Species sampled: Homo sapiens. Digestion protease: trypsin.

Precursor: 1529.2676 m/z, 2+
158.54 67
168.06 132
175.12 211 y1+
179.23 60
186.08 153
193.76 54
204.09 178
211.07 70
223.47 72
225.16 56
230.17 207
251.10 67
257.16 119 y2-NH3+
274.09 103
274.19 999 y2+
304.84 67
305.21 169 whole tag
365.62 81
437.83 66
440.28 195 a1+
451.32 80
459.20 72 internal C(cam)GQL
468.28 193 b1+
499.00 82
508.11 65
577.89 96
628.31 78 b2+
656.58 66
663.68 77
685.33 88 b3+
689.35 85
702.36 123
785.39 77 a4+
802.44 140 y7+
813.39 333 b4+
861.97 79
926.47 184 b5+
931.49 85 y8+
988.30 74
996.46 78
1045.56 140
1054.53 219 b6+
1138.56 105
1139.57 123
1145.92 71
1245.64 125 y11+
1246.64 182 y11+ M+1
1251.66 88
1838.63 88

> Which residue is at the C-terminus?
The residue is arginine (R).

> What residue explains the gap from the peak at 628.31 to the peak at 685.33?
The interval measures 57.02 and matches glycine (G), residue mass 57.02.

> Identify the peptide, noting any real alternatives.
(tmtpro)-YC(cam)GQLQM(ox)IQEQISNLEAQITDVR
Estimated confidence: 99%
Lower-ranked matches: -

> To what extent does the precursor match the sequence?
theoretical_mz=1529.2689; error=-0.8 ppm.